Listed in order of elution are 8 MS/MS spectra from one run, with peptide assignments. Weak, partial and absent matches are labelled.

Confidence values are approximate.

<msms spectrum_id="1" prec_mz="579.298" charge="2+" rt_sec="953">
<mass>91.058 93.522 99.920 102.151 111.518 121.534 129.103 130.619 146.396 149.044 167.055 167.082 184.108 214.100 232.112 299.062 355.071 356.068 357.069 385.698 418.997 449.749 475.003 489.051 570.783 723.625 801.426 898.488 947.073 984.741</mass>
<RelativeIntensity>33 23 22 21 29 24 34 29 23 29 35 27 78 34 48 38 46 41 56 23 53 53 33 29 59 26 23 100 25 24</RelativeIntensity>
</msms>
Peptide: QMPGHFGQKK
Reliability: tentative, 60%
Alternative assignments: another sequence or form, tentative, 40%
Labelled peaks:
y8: 898.488
precursor-NH3^2: 570.783
y8^2: 449.749
a2: 232.112
y1-H2O: 129.103
y7: 801.426

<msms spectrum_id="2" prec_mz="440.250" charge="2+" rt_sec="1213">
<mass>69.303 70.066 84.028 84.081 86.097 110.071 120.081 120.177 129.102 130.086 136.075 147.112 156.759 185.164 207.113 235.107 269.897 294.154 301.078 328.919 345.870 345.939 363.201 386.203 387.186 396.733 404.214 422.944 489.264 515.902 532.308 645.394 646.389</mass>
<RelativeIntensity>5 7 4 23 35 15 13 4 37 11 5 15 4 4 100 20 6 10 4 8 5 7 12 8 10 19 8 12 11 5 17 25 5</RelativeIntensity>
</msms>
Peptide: SFLKQEK
Reliability: firm, 99%
Alternative assignments: none close
Formula: C40H66N10O12
Bonds covered: 5 of 6
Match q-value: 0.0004
Labelled peaks:
a2: 207.113
y1-H2O: 129.102
immonium L/I: 86.097
y5: 645.394
immonium K-NH3: 84.081
b2: 235.107
y6^2: 396.733
y4: 532.308
y1: 147.112
immonium F: 120.081
y1-NH3: 130.086
y3-NH3: 387.186
y3: 404.214
y3-H2O: 386.203

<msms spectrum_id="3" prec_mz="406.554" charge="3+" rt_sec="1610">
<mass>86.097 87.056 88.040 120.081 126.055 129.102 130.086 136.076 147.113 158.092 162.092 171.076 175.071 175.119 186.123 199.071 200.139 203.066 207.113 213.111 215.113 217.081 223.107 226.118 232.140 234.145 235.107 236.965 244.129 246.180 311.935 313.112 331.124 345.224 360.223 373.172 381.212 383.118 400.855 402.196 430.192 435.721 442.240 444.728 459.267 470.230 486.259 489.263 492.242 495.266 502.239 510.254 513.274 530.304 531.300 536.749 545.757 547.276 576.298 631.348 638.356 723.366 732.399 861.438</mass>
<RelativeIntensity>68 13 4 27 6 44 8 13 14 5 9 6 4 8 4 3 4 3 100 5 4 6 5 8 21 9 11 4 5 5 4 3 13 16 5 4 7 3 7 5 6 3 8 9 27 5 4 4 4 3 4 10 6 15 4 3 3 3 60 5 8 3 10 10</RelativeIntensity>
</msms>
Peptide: IDKETTANIGR
Reliability: firm, 99%
Alternative assignments: none close
Formula: C50H88N16O19
Bonds covered: 9 of 10
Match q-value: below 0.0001
Labelled peaks:
immonium L/I: 86.097
y4: 459.267
y2: 232.140
y3: 345.224
y5: 530.304
immonium N: 87.056
y8: 861.438
y7: 732.399
y4-NH3: 442.240
y1: 175.119
y5-NH3: 513.274
y6: 631.348
y1-NH3: 158.092
immonium D: 88.040
internal-DKE: 373.172
y2-NH3: 215.113
b4: 486.259
y9^2: 495.266
Likely co-fragmented peptide: SFSENVK (2+), giving y1 147.113, b2 235.107, y2 246.180, y3 360.223, y4 489.263, y5 576.298, y6 723.366

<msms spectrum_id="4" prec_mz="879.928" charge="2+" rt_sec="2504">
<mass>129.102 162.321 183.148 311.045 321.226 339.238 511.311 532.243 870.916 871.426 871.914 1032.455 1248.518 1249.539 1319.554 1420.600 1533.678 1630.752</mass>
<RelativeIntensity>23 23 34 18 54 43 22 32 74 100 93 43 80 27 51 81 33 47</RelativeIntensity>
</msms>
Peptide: KPITASEEELEENNR
Reliability: firm, 99%
Alternative assignments: none close
Formula: C72H119N21O30
Bonds covered: 7 of 14
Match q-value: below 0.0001
Labelled peaks:
precursor-NH3^2: 871.426
y12: 1420.600
y10: 1248.518
precursor-H2O^2: 870.916
b3-H2O: 321.226
y11: 1319.554
y14: 1630.752
b3: 339.238
y8: 1032.455
y13: 1533.678
y4: 532.243
b5: 511.311

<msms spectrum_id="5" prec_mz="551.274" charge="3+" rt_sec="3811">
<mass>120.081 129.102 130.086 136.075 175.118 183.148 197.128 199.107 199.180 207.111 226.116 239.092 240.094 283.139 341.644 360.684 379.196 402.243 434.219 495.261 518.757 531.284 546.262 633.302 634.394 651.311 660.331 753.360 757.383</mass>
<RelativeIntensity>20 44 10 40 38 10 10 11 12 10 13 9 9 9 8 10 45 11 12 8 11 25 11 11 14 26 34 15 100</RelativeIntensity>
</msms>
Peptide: TGNKYSPFPEELNR
Reliability: good, 90%
Alternative assignments: none close
Formula: C73H110N20O24
Bonds covered: 6 of 13
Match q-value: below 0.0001
Labelled peaks:
y6: 757.383
y6^2: 379.196
immonium Y: 136.075
y1: 175.118
y5: 660.331
b6: 651.311
y4: 531.284
immonium F: 120.081
b5-H2O: 546.262
b6-H2O: 633.302
y3: 402.243

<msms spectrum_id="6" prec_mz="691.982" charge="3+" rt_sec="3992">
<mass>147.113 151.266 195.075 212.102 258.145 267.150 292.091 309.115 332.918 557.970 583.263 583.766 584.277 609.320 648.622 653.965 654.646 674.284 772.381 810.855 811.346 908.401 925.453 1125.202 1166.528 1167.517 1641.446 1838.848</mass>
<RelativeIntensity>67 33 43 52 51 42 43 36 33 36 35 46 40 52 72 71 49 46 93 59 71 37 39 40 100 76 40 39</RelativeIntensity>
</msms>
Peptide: NPNKFFC(cam)PC(cam)HYGLYEK
Reliability: good, 90%
Alternative assignments: none close
Formula: C95H132N24O25S2
Bonds covered: 7 of 15
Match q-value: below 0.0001
Labelled peaks:
y9: 1166.528
y6: 772.381
y15^3: 653.965
y1: 147.113
y12^2: 810.855
b2: 212.102
y5: 609.320
y2-H2O: 258.145
y9^2: 583.766
b2-NH3: 195.075
b5-NH3: 584.277
b7: 908.401
b3-NH3: 309.115
internal-KFFC(cam): 583.263

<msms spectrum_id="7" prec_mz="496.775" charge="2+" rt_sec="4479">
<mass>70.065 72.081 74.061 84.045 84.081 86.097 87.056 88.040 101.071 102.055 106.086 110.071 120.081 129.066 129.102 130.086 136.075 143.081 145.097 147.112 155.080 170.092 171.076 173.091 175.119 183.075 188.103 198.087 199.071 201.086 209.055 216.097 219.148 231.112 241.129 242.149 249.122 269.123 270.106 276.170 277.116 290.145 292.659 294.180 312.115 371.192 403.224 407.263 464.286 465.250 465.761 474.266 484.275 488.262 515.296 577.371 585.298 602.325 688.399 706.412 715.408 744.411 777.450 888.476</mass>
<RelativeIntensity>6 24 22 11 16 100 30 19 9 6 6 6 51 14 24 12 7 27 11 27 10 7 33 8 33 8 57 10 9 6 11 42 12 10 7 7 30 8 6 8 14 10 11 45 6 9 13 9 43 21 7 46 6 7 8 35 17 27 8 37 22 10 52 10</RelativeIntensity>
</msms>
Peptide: NTAEIGLFK
Reliability: firm, 99%
Alternative assignments: none close
Formula: C45H73N11O14
Bonds covered: 7 of 8
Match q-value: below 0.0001
Labelled peaks:
immonium L/I: 86.097
a2: 188.103
y7: 777.450
immonium F: 120.081
y2: 294.180
y4: 464.286
b2: 216.097
y6: 706.412
y5: 577.371
a1: 87.056
y1: 147.112
y1-H2O: 129.102
immonium T: 74.061
immonium K-NH3: 84.081
y1-NH3: 130.086
immonium E-H2O: 84.045
internal-TA-CO: 145.097
internal-TA-H2O: 155.080
b2-H2O: 198.087
y3: 407.263
internal-AEIG: 371.192
b2-NH3: 199.071
internal-TA: 173.091
y6-H2O: 688.399
y2-H2O: 276.170
internal-AE-H2O: 183.075
b3-H2O: 269.123
precursor-NH3^2: 488.262
internal-AE: 201.086
immonium E: 102.055
b3-NH3: 270.106

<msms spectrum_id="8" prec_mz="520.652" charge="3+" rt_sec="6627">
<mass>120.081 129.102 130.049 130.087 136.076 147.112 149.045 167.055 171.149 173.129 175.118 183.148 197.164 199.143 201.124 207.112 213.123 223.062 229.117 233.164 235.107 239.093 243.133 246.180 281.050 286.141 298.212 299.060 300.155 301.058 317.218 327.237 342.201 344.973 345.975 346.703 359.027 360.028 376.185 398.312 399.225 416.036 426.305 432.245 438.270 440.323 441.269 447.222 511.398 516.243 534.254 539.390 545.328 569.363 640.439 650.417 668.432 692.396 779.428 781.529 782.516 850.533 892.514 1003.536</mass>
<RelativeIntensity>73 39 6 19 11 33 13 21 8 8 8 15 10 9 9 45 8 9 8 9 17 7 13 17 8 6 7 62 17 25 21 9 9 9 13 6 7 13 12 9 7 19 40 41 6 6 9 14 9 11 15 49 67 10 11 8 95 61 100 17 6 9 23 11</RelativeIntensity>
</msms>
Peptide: KVVVLELSFLDAVK
Reliability: firm, 99%
Alternative assignments: none close
Formula: C74H126N16O20
Bonds covered: 11 of 13
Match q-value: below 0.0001
Labelled peaks:
y7: 779.428
b6: 668.432
immonium F: 120.081
y5: 545.328
y6: 692.396
b5: 539.390
internal-SF-CO: 207.112
y4: 432.245
b4: 426.305
y1-H2O: 129.102
y1: 147.112
y8: 892.514
y3: 317.218
y1-NH3: 130.087
internal-LDA: 300.155
y2: 246.180
internal-SF: 235.107
internal-FLDA: 447.222
internal-LE: 243.133
internal-FLD: 376.185
a6: 640.439
y9-H2O: 1003.536
internal-VV: 199.143
a4: 398.312
internal-VVLE: 441.269
a5: 511.398
b3: 327.237
internal-LS: 201.124
internal-VLE: 342.201
b8-H2O: 850.533
internal-LD: 229.117
internal-VV-CO: 171.149
internal-LS-CO: 173.129
b6-H2O: 650.417
internal-LDAV: 399.225
internal-VVV: 298.212
internal-DAV: 286.141
y6^2: 346.703

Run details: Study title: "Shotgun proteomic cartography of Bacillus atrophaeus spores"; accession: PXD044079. The sample was prepared from Bacillus atrophaeus ATCC 9372. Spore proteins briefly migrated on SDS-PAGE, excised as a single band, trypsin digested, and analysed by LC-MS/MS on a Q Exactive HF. Digested with trypsin. Mass spectrometer: Q Exactive HF.